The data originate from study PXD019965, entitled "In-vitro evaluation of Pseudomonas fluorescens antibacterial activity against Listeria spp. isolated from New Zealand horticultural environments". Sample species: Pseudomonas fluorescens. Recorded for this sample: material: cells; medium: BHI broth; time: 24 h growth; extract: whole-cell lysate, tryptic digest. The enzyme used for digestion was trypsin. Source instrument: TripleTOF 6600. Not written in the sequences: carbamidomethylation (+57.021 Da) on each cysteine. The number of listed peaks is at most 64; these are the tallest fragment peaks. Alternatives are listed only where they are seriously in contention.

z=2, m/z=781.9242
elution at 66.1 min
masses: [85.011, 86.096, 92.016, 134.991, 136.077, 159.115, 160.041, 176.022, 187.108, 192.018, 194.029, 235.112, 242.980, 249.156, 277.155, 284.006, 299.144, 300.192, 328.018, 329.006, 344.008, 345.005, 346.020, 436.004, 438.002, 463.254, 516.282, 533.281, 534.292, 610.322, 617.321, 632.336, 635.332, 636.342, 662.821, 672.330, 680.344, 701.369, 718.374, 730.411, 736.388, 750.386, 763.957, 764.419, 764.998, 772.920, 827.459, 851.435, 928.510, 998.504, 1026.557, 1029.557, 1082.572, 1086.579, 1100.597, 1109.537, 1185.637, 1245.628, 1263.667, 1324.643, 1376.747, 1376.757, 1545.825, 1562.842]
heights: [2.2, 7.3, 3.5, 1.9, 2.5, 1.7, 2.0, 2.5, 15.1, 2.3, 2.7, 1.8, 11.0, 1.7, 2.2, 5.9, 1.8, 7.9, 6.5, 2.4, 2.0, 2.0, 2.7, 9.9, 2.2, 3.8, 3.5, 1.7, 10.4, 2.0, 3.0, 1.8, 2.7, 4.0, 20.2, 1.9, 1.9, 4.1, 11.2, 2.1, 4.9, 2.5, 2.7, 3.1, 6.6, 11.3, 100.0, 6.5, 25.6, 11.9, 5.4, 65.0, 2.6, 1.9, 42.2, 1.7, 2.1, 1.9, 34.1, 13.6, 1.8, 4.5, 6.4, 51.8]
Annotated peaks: 827.459 y8, 1029.557 y10, 1562.842 precursor, 1100.597 y11, 1263.667 y12, 928.510 y9, 187.108 b2, 772.920 precursor-H2O(2+), 718.374 b7-H2O, 534.292 b5, 300.192 b3, 86.096 immonium L/I, 736.388 b7, 463.254 b4, 516.282 b5-H2O, 617.321 b6-H2O, 635.332 b6, 1082.572 y11-H2O, 136.077 immonium Y, 277.155 internal-IY, 730.411 y7, 610.322 internal-PEQLAA, 1245.628 y12-H2O, 632.336 y12(2+), 1376.747 y13, 159.115 a2
Best match: SVIYATTPEQLAAAK, probability 99%
Modified residues: none
Chemical formula: C70H115N17O23
Theoretical neutral mass: 1561.8352 Da
Precursor error: -0.8 ppm
Measured neutral mass: 1561.834 Da